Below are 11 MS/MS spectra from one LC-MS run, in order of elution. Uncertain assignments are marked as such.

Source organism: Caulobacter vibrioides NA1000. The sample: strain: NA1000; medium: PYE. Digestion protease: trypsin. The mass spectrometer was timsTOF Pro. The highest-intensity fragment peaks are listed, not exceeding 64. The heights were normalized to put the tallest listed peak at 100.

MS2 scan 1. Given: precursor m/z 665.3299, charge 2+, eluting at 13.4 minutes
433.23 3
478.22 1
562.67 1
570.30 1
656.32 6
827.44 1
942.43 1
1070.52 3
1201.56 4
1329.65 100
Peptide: KMGADAVSHGATGK - 0.90
Cleavages seen: 5 of 13; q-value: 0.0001; Source protein: Argininosuccinate synthase (argG, B8GXL9); Residues: 113-126
Peak labels: 433.23 y5, 570.30 y6, 827.44 y9, 1070.52 y12, 1201.56 y13, 656.32 precursor-H2O^2+, 1329.65 precursor

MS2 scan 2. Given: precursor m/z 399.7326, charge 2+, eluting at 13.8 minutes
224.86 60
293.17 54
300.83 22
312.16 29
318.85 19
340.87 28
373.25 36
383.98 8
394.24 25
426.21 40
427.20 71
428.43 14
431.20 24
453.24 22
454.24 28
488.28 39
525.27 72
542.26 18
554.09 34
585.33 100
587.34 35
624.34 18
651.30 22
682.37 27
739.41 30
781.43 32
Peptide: GRPDVVR - 0.98
Cleavages seen: 5 of 6; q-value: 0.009; Source protein: tRNA-dihydrouridine synthase (CCNA_01813, A0A0H3CAD3); Residues: 54-60
Peak labels: 373.25 y3, 488.28 y4, 585.33 y5, 293.17 y5^2+, 426.21 b4, 525.27 b5, 624.34 b6

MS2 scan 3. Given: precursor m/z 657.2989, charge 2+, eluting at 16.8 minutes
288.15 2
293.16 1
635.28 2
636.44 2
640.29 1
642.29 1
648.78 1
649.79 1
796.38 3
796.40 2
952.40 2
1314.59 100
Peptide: MRDDQTGFSTR - 0.60
Peak labels: 796.40 y7, 288.15 b2, 648.78 precursor-NH3^2+

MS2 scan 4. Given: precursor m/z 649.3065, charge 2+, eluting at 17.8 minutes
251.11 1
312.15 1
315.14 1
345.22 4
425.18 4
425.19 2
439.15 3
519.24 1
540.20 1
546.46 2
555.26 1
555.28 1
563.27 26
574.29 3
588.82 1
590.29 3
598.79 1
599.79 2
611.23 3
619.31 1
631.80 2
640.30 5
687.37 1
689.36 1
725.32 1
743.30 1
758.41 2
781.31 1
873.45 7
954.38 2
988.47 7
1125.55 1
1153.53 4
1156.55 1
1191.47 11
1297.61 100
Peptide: TAHDDAINDAVR - 0.99
Cleavages seen: 8 of 11; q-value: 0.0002; Source protein: Heat shock protein 15 (CCNA_00693, A0A0H3C624); Residues: 2-13
Peak labels: 345.22 y3, 574.29 y5, 687.37 y6, 758.41 y7, 873.45 y8, 988.47 y9, 563.27 y10^2+, 598.79 y11^2+, 425.18 b4, 540.20 b5, 611.23 b6, 640.30 precursor-H2O^2+, 1297.61 precursor, 439.15 internal AHDD

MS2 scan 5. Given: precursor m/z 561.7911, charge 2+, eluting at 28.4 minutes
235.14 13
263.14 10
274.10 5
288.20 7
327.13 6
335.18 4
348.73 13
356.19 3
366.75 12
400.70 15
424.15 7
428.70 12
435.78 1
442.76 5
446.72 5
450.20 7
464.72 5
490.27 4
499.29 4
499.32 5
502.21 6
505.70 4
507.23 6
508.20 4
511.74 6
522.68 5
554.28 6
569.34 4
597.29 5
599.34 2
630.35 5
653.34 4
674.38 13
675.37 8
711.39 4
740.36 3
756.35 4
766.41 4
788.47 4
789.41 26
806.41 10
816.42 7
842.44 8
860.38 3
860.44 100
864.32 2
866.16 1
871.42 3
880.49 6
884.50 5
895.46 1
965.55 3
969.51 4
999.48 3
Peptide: YVADGTLDLR - 0.90
Cleavages seen: 4 of 9; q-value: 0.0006; Source protein: YceI/cytochrome b561 periplasmic protein (CCNA_03502, A0A0H3CF39); Residues: 358-367
Peak labels: 288.20 y2, 674.38 y6, 789.41 y7, 860.44 y8, 263.14 b2, 499.29 y4-NH3, 599.34 y5-H2O, 842.44 y8-H2O, 274.10 internal DGT

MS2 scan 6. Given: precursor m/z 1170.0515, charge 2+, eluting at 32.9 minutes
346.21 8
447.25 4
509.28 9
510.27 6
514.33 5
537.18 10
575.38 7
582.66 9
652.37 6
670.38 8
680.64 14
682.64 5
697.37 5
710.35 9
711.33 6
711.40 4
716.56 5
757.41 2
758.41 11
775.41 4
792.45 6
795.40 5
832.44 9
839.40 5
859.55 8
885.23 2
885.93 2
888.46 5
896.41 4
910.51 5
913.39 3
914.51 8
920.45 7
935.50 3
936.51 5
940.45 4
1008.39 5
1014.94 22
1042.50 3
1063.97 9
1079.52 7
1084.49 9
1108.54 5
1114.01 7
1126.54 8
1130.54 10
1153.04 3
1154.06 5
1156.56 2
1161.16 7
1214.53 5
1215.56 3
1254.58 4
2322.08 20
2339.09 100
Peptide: IVVTTSSSGMYGNFGQSNYGAAK - 0.90
Cleavages seen: 10 of 22; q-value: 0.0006; Source protein: Short-chain alcohol dehydrogenase (CCNA_02178, A0A0H3C9R0); Residues: 148-170
Peak labels: 346.21 y4, 509.28 y5, 710.35 y7, 1042.50 y10, 1156.56 y11, 913.39 y18^2+, 1063.97 y21^2+, 514.33 b5, 775.41 b8, 832.44 b9, 1126.54 b11, 670.38 b7-H2O, 757.41 b8-H2O, 1108.54 b11-H2O, 2339.09 precursor

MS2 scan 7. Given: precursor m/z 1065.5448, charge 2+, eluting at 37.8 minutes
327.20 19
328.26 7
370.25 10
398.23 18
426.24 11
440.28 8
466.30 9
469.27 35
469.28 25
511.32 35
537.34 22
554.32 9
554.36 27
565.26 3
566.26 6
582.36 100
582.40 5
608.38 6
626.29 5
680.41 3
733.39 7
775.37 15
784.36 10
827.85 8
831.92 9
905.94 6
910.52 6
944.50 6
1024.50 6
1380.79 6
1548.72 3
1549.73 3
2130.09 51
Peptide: AAALAALPAPYNTGDLSNGQSK - 0.60
Peak labels: 733.39 y7, 1548.72 y15, 327.20 b4, 398.23 b5, 469.28 b6, 582.36 b7, 1549.73 y15 isotope

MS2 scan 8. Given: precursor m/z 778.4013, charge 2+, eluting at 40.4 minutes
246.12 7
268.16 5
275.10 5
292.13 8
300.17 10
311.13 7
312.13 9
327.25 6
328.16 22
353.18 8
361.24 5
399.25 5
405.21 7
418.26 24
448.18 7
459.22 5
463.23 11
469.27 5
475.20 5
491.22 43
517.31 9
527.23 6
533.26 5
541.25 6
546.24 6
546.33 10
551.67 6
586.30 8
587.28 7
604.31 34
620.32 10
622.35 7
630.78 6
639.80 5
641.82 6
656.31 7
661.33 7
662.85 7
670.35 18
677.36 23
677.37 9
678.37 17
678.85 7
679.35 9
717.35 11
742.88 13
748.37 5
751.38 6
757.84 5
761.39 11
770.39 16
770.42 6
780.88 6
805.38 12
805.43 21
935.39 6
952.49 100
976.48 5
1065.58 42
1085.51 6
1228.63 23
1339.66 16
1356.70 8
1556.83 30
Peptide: AQQYIFQMQGLTK - 0.99
Cleavages seen: 10 of 12; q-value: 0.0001; Source protein: Energy-dependent translational throttle protein EttA (ettA, A0A0H3CA59); Residues: 2-14
Peak labels: 361.24 y3, 418.26 y4, 546.33 y5, 677.37 y6, 805.43 y7, 952.49 y8, 1065.58 y9, 1228.63 y10, 1356.70 y11, 678.85 y11^2+, 742.88 y12^2+, 328.16 b3, 491.22 b4, 604.31 b5, 751.38 b6, 1339.66 y11-NH3, 670.35 y11-NH3^2+, 311.13 b3-NH3, 586.30 b5-H2O, 587.28 b5-NH3, 300.17 a3, 463.23 a4, 292.13 internal QY, 405.21 internal QYI, 679.35 y11^2+ isotope

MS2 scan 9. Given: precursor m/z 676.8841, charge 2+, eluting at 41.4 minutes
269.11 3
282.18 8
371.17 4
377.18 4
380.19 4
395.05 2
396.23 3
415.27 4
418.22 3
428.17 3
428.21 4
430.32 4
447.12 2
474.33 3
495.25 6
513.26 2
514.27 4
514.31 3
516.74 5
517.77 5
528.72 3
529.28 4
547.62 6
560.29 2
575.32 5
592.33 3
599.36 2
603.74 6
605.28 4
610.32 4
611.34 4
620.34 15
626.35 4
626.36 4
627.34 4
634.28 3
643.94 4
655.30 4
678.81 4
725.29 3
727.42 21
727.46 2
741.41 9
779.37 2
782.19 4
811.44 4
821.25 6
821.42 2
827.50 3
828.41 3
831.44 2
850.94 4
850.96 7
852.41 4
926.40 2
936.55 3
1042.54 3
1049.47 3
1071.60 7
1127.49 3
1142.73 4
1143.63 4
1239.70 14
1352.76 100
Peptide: IPAGTSVPIVWGR - 0.90
Cleavages seen: 4 of 12; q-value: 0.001; Source protein: DUF1648 domain-containing protein (CCNA_00129, A0A0H3C4J6); Residues: 31-43
Peak labels: 418.22 y3, 727.42 y6, 1071.60 y10, 1239.70 y12, 620.34 y12^2+, 282.18 b3, 626.35 b7, 611.34 y12-H2O^2+, 1352.76 precursor, 513.26 internal PAGTSV

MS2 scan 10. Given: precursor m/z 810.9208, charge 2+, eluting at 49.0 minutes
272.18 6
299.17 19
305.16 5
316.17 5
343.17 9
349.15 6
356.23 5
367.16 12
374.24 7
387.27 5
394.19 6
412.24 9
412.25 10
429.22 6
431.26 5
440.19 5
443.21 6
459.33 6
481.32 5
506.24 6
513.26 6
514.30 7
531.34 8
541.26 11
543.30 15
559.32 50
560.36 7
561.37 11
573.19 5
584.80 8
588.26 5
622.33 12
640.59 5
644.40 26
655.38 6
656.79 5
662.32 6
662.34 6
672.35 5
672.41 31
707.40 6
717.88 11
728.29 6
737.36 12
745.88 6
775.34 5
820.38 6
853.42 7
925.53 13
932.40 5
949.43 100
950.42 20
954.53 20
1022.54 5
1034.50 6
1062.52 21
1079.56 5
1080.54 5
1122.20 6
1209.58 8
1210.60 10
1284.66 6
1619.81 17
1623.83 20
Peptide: GQLLFIPDDQATFR - 0.90
Cleavages seen: 6 of 13; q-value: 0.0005; Source protein: TonB-dependent receptor (CCNA_03444, A0A0H3CDA5); Residues: 237-250
Peak labels: 622.33 y5, 737.36 y6, 949.43 y8, 1062.52 y9, 1209.58 y10, 299.17 b3, 412.25 b4, 559.32 b5, 672.41 b6, 305.16 y2-NH3, 932.40 y8-NH3, 655.38 b6-NH3, 374.24 internal LLF

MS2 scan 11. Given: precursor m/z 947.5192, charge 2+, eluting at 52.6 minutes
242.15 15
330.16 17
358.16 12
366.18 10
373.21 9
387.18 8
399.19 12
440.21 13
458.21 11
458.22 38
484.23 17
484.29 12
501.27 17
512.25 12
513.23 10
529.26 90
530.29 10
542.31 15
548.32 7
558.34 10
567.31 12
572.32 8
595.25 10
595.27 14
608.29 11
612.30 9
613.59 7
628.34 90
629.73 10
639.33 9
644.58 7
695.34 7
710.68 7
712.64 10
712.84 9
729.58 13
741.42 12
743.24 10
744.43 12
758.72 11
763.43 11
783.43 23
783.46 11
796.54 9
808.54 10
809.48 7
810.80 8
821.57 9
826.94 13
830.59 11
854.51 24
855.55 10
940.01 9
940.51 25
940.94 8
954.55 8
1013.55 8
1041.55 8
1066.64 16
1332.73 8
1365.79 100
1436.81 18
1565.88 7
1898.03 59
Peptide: SEIQAPSDLVLLGGPLER - 0.90
Cleavages seen: 7 of 17; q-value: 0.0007; Source protein: UPF0301 protein CCNA_03506 (CCNA_03506, B8H5C6); Residues: 69-86
Peak labels: 628.34 y6, 741.42 y7, 854.51 y8, 1066.64 y10, 1365.79 y13, 1436.81 y14, 330.16 b3, 458.22 b4, 529.26 b5, 440.21 b4-H2O, 608.29 b6-H2O, 695.34 b7-H2O, 501.27 a5, 242.15 internal IQ